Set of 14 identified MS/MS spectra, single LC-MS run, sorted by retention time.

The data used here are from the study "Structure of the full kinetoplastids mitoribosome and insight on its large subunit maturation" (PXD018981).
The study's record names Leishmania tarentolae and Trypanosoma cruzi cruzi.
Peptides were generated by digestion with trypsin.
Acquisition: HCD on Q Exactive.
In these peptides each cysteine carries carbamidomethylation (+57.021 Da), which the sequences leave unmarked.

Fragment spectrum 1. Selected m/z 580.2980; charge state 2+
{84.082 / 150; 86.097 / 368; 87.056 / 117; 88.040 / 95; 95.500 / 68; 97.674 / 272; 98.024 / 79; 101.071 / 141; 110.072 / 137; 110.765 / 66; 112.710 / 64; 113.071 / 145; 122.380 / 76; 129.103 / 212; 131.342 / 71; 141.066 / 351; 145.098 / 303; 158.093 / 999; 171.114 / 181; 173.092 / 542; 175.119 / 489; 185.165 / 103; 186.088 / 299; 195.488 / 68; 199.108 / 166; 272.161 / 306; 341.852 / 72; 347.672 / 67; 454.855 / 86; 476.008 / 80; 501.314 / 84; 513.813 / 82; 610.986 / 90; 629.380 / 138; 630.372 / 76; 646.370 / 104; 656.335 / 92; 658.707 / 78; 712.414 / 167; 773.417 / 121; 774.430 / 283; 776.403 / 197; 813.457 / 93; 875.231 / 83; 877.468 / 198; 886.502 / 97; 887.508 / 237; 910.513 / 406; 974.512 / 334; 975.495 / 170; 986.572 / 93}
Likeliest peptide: NAPTM(ox)QNLVR, almost certain
Peak assignments: 86.10 is immonium L/I; 87.06 is a1; 101.07 is immonium Q; 158.09 is a2; 175.12 is y1; 186.09 is b2; 501.31 is y4; 629.38 is y5; 712.41 is y6-CH4SO; 776.40 is y6; 813.46 is y7-CH4SO; 877.47 is y7; 910.51 is y8-CH4SO; 974.51 is y8

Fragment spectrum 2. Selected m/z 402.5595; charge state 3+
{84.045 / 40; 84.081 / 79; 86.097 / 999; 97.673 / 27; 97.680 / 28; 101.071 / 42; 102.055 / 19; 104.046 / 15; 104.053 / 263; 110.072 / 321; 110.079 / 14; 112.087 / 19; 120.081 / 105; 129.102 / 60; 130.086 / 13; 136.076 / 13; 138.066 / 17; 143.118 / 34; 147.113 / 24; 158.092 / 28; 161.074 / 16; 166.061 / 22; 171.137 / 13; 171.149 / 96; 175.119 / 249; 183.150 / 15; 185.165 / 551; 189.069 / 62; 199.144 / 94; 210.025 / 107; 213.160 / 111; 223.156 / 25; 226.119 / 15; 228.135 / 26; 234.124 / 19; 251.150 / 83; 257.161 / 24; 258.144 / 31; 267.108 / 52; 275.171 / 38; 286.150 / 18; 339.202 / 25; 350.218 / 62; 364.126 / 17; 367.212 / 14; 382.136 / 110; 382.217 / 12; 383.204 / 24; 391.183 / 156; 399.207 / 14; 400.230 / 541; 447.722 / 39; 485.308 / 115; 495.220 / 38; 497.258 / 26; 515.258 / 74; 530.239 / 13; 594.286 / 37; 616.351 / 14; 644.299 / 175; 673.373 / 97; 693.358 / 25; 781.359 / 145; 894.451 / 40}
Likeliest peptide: LVVLHEDPQR, almost certain
Peak assignments: 84.05 is immonium E-H2O; 86.10 is immonium L/I; 101.07 is immonium Q; 102.06 is immonium E; 110.07 is immonium H; 112.09 is immonium R-NH3; 158.09 is y1-NH3; 171.15 is internal VV-CO; 175.12 is y1; 185.17 is a2; 199.14 is internal VV; 213.16 is b2; 223.16 is internal LH-CO; 226.12 is internal PQ; 251.15 is internal LH; 267.11 is internal HE; 286.15 is y2-NH3; 350.22 is internal VLH; 364.13 is internal HED-H2O; 382.14 is internal HED; 382.22 is y3-H2O; 383.20 is y3-NH3; 391.18 is y6^2; 400.23 is y3; 447.72 is y7^2; 495.22 is internal LHED; 497.26 is y8^2; 515.26 is y4; 644.30 is y5; 781.36 is y6; 894.45 is y7

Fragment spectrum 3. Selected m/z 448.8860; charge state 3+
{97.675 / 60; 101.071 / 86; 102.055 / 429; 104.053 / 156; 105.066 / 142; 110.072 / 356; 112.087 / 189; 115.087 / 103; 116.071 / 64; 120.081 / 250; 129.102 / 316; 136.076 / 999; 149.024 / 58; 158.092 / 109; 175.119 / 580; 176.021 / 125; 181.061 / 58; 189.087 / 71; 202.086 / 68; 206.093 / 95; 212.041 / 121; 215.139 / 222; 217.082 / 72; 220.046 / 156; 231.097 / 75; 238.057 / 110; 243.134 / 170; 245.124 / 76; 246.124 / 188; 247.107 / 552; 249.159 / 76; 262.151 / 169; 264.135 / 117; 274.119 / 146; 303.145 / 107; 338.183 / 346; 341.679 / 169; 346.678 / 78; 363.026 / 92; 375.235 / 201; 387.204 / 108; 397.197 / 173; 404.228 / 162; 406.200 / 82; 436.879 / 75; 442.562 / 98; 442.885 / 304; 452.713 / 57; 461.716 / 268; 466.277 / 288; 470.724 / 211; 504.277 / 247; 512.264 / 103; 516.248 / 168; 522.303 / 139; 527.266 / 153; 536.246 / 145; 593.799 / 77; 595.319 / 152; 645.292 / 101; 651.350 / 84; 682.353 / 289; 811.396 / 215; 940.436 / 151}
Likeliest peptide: QYLEESEKYR, almost certain
Peak assignments: 101.07 is a1; 102.06 is immonium E; 112.09 is immonium R-NH3; 136.08 is immonium Y; 158.09 is y1-NH3; 175.12 is y1; 189.09 is internal ES-CO; 215.14 is internal LE-CO; 217.08 is internal ES; 243.13 is internal LE; 264.14 is a2; 274.12 is b2-H2O; 338.18 is y2; 341.68 is y5^2; 387.20 is b3-H2O; 397.20 is y6-H2O^2; 406.20 is y6^2; 442.89 is prec-H2O^3; 461.72 is y7-H2O^2; 466.28 is y3; 470.72 is y7^2; 516.25 is b4-H2O; 527.27 is y8^2; 595.32 is y4; 645.29 is b5-H2O; 682.35 is y5; 811.40 is y6; 940.44 is y7
Further peaks fit a co-eluting peptide: YRTDREFLSR, 3+, precursor 448.23. Ions: 262.15 is y2; 375.24 is y3; 522.30 is y4; 536.25 is b4; 651.35 is y5

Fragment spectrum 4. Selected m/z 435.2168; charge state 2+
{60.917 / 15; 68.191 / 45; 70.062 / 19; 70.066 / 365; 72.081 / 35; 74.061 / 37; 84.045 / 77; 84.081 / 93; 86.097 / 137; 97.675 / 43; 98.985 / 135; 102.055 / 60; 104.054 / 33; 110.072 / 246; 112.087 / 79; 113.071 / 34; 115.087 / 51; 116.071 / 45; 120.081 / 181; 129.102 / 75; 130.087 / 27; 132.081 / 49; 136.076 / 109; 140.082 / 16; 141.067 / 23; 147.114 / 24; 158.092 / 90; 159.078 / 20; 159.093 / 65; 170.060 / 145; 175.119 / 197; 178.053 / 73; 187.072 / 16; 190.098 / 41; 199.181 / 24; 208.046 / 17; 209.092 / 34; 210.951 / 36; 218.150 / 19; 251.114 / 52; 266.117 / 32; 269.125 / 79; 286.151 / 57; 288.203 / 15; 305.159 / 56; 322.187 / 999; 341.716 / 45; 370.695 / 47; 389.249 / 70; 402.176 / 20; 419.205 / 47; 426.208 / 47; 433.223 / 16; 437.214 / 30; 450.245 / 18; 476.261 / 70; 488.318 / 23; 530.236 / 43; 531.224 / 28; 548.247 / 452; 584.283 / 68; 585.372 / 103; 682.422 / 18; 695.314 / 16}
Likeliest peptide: TPPHDFR, highly likely
Peak assignments: 70.07 is immonium P; 74.06 is a1; 110.07 is immonium H; 112.09 is immonium R-NH3; 120.08 is immonium F; 158.09 is y1-NH3; 175.12 is y1; 305.16 is y2-NH3; 322.19 is y2; 419.21 is y3-H2O; 426.21 is prec-H2O^2; 433.22 is b4; 437.21 is y3; 530.24 is b5-H2O; 548.25 is b5; 695.31 is b6

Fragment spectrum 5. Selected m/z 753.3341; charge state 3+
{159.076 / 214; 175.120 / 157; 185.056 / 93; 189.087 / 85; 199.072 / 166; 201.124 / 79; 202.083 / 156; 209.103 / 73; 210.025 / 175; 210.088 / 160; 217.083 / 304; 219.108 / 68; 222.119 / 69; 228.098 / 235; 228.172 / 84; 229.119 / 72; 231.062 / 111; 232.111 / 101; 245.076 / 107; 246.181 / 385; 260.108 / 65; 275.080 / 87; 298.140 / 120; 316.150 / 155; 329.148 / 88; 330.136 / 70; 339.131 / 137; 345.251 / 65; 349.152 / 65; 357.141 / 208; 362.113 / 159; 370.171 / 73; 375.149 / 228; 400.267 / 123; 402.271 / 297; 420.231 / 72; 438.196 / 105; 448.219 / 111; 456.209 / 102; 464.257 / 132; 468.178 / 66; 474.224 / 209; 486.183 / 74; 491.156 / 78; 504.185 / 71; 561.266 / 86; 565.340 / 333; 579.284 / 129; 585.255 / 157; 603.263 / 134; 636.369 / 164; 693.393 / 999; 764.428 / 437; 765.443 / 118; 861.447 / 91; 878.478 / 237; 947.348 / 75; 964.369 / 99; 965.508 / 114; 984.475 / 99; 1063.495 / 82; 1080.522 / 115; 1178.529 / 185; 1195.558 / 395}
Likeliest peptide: GTSEVESNCVDDSNAGAYGVVK, almost certain
Peak assignments: 159.08 is b2; 189.09 is internal TS; 199.07 is internal SE-H2O; 201.12 is internal EV-CO; 202.08 is internal SN; 217.08 is internal SE; 228.10 is b3-H2O; 228.17 is y2-H2O; 229.12 is internal EV; 231.06 is internal DD; 232.11 is internal CV-CO; 246.18 is y2; 260.11 is internal CV; 275.08 is internal NC; 298.14 is internal SEV-H2O; 316.15 is internal SEV; 345.25 is y3; 349.15 is internal GAYG; 357.14 is b4-H2O; 362.11 is internal SNC; 375.15 is b4; 402.27 is y4; 456.21 is b5-H2O; 474.22 is b5; 491.16 is internal ESNC; 565.34 is y5; 585.26 is b6-H2O; 603.26 is b6; 636.37 is y6; 693.39 is y7; 764.43 is y8; 861.45 is y9-NH3; 878.48 is y9; 947.35 is b9-NH3; 964.37 is b9; 965.51 is y10; 1063.50 is y11-NH3; 1080.52 is y11; 1178.53 is y12-NH3; 1195.56 is y12

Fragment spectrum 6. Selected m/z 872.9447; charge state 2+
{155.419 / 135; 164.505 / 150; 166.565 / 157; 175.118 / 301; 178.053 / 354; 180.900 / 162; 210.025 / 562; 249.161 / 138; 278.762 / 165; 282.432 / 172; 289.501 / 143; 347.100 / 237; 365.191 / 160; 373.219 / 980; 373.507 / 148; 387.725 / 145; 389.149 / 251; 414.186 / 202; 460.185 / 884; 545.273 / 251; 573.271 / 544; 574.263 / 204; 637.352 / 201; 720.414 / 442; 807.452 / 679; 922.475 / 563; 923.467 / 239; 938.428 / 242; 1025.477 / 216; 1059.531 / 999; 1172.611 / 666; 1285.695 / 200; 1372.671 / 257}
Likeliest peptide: ICDALLHDSPLHPTR, almost certain
Peak assignments: 175.12 is y1; 347.10 is internal CDA; 373.22 is y3; 389.15 is b3; 460.19 is b4; 545.27 is a5; 573.27 is b5; 720.41 is y6; 807.45 is y7; 922.48 is y8; 938.43 is b8; 1025.48 is b9; 1059.53 is y9; 1172.61 is y10; 1285.70 is y11; 1372.67 is b12

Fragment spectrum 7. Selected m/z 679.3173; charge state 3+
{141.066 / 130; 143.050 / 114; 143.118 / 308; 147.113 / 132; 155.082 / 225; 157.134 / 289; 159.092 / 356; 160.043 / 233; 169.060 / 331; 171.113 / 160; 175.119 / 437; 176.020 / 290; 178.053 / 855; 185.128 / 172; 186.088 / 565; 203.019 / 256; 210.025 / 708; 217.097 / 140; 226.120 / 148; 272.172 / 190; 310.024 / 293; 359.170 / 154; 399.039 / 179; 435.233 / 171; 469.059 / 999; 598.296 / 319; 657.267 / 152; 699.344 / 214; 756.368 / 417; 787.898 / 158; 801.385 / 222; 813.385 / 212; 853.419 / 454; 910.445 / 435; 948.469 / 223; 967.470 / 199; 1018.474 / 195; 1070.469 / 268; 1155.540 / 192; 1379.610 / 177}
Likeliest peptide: EAGERYLFCGPGTYYPR, almost certain
Peak assignments: 175.12 is y1; 272.17 is y2; 435.23 is y3; 598.30 is y4; 699.34 is y5; 756.37 is y6; 801.39 is b7-H2O; 853.42 is y7; 910.45 is y8; 1018.47 is prec^2; 1070.47 is y9

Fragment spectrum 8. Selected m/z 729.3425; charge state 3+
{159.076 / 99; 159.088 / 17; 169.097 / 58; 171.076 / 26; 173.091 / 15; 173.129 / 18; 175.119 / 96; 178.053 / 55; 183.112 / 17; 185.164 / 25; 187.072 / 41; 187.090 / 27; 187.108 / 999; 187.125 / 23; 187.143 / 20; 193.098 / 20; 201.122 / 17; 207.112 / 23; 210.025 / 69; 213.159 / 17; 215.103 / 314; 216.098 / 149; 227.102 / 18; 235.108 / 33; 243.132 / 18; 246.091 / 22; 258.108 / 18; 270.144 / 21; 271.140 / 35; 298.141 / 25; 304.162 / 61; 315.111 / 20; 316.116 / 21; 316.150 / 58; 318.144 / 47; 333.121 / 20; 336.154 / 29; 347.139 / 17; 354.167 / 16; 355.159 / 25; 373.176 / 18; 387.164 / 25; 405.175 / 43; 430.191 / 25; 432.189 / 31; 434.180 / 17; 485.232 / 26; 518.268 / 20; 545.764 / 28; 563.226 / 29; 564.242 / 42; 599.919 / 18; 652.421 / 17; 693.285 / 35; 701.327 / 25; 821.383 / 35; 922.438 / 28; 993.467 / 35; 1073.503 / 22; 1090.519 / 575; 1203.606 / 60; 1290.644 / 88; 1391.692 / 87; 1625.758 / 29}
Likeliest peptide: DVTGGMSFTSLPATKEMEER, almost certain
Peak assignments: 159.08 is internal TG; 169.10 is internal PA; 173.09 is internal AT; 173.13 is internal VT-CO; 175.12 is y1; 183.11 is internal VT-H2O; 187.11 is a2; 201.12 is internal VT; 207.11 is internal SF-CO; 215.10 is b2; 216.10 is internal TGG; 235.11 is internal SF; 246.09 is internal GGM; 270.14 is internal PAT; 298.14 is b3-H2O; 304.16 is y2; 316.15 is b3; 318.14 is internal SFT-H2O; 333.12 is internal GGMS; 336.15 is internal SFT; 347.14 is internal TGGM; 355.16 is b4-H2O; 373.18 is b4; 430.19 is b5; 545.76 is y9^2; 564.24 is y4; 693.29 is y5; 821.38 is y6; 922.44 is y7; 993.47 is y8; 1073.50 is y9-NH3; 1090.52 is y9; 1203.61 is y10; 1290.64 is y11; 1391.69 is y12

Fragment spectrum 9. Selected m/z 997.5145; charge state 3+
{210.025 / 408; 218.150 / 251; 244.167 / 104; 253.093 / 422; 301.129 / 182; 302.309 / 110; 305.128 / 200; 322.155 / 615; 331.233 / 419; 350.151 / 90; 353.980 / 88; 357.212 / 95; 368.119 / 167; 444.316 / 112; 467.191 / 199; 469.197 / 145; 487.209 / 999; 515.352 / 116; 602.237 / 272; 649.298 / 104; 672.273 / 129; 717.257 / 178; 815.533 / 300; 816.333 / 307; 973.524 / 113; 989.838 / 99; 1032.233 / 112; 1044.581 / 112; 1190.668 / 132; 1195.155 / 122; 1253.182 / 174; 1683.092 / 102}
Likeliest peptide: WYHDDVTVSTIRPTEPYDKATALLAK, highly likely
Peak assignments: 218.15 is y2; 253.09 is internal HD; 301.13 is internal YH; 322.16 is a2; 331.23 is y3; 350.15 is b2; 357.21 is internal ATAL; 368.12 is internal HDD; 444.32 is y4; 467.19 is internal HDDV; 469.20 is b3-H2O; 487.21 is b3; 515.35 is y5; 602.24 is b4; 717.26 is b5; 815.53 is y8; 816.33 is b6; 1190.67 is y11; 1195.16 is y22^2

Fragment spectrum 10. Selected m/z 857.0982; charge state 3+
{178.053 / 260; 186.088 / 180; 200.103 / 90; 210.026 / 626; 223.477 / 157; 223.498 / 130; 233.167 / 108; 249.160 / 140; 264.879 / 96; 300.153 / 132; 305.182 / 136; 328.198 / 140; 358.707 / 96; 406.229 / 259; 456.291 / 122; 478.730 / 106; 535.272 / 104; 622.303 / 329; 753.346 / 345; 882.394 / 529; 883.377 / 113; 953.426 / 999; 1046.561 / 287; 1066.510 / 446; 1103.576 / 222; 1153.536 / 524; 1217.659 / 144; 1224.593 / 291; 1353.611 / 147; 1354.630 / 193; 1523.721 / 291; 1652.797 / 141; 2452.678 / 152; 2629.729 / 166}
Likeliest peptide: KAQKEGQYLGLEASLAEMSETASK, almost certain
Peak assignments: 186.09 is internal GQ; 200.10 is internal AQ; 300.15 is internal GLE; 305.18 is y3; 328.20 is b3; 406.23 is y4; 456.29 is b4; 535.27 is y5; 622.30 is y6; 753.35 is y7; 882.39 is y8; 953.43 is y9; 1046.56 is b9; 1066.51 is y10; 1103.58 is b10; 1153.54 is y11; 1353.61 is y13; 1523.72 is y15

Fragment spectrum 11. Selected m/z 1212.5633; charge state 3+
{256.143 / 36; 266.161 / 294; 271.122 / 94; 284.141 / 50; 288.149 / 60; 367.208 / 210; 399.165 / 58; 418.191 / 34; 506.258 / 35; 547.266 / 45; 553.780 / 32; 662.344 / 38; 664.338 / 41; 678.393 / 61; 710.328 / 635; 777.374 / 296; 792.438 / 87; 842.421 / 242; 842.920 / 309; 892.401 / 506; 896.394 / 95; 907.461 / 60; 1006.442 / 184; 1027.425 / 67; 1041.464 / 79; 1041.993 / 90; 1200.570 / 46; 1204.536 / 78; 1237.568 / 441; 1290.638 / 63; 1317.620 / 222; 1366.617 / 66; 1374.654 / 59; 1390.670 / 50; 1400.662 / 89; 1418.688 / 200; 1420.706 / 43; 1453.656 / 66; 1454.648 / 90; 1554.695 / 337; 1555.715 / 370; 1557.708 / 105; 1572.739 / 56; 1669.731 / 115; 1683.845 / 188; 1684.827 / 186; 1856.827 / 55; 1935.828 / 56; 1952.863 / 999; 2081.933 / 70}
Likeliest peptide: MRFAGVDDNPTITHKPWDTSEPLMADYGWER, almost certain
Peak assignments: 256.14 is internal PW-CO; 266.16 is internal HK; 271.12 is b2-NH3; 284.14 is internal PW; 288.15 is b2; 367.21 is internal THK; 399.17 is internal PWD; 418.19 is b3-NH3; 506.26 is b4; 547.27 is y4; 662.34 is b6; 678.39 is internal PTITHK; 710.33 is y5; 777.37 is b7; 842.42 is b15^2; 842.92 is b15^2 isotope; 892.40 is b8; 896.39 is y7; 1006.44 is b9; 1027.43 is y8; 1204.54 is b11; 1237.57 is y10; 1317.62 is b12; 1366.62 is y11; 1400.66 is b13-H2O; 1418.69 is b13; 1453.66 is y12; 1454.65 is b26-H2O^2; 1554.70 is y13; 1555.72 is b14; 1669.73 is y14; 1683.85 is b15; 1935.83 is y16-NH3; 1952.86 is y16

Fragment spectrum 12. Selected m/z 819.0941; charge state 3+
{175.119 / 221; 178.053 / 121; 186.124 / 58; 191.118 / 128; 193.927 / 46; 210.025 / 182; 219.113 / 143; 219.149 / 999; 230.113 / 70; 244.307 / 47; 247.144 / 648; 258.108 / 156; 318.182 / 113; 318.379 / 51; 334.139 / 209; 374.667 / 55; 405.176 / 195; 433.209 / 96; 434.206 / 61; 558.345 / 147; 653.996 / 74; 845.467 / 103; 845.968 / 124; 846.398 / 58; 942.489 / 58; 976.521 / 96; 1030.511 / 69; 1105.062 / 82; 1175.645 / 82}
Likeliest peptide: VFADAFDGKTLDEILFDVQRR, highly likely
Peak assignments: 175.12 is y1; 186.12 is internal GK; 191.12 is internal FA-CO; 219.11 is internal FA; 219.15 is a2; 247.14 is b2; 258.11 is internal ADA; 318.18 is b3; 334.14 is internal FAD; 405.18 is internal FADA; 433.21 is b4; 558.35 is y4; 845.47 is y14^2; 845.97 is y14^2 isotope; 976.52 is y16^2; 1105.06 is y19^2; 1175.65 is y9

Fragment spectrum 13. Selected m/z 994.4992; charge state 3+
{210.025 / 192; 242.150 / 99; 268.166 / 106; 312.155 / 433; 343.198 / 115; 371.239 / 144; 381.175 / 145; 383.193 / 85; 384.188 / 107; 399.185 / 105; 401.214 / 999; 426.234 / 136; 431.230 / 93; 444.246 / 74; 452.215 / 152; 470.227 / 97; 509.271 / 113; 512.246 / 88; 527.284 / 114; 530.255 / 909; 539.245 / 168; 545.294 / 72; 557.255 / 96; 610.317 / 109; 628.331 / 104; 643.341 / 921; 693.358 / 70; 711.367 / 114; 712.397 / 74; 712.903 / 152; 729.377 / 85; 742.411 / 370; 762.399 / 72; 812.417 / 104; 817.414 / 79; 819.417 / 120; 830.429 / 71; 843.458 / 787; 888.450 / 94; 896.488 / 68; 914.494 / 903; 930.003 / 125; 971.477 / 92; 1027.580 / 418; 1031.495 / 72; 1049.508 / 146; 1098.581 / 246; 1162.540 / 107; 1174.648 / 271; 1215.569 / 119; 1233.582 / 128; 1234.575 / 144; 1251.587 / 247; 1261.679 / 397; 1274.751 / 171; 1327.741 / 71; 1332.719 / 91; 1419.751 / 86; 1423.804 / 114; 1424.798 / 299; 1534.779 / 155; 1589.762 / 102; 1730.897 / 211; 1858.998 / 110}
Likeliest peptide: AAVTTTTTTNSMAPVDSASFLATVLEPER, almost certain
Peak assignments: 242.15 is b3; 268.17 is internal APV; 312.16 is internal PVD; 343.20 is b4; 383.19 is internal APVD; 384.19 is y3-NH3; 399.19 is internal PVDS; 401.21 is y3; 426.23 is b5-H2O; 444.25 is b5; 470.23 is internal PVDSA; 512.25 is y4-H2O; 527.28 is b6-H2O; 530.26 is y4; 545.29 is b6; 557.26 is internal PVDSAS; 628.33 is b7-H2O; 643.34 is y5; 729.38 is b8-H2O; 742.41 is y6; 830.43 is b9-H2O; 843.46 is y7; 896.49 is y8-H2O; 914.49 is y8; 1027.58 is y9; 1031.50 is b11-H2O; 1049.51 is b11; 1162.54 is b12-H2O; 1174.65 is y10; 1233.58 is b13-H2O; 1234.58 is b13-H2O isotope; 1251.59 is b13; 1261.68 is y11; 1332.72 is y12; 1419.75 is y13; 1534.78 is y14; 1730.90 is y16

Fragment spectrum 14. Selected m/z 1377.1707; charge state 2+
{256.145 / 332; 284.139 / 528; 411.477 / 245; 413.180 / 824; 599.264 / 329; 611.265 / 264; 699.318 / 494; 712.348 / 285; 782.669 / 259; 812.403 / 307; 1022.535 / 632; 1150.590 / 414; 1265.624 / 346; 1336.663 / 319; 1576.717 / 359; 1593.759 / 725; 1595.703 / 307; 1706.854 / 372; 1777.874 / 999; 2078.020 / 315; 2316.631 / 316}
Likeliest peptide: YTPWEWIAIQEADQPIIYETMR, highly likely
Peak assignments: 256.15 is internal PW-CO; 284.14 is internal PW; 413.18 is internal PWE; 599.26 is internal PWEW; 699.32 is y5; 712.35 is internal PWEWI; 812.40 is y6; 1022.54 is y8; 1150.59 is y9; 1265.62 is y10; 1336.66 is y11; 1576.72 is y13-NH3; 1593.76 is y13; 1706.85 is y14; 1777.87 is y15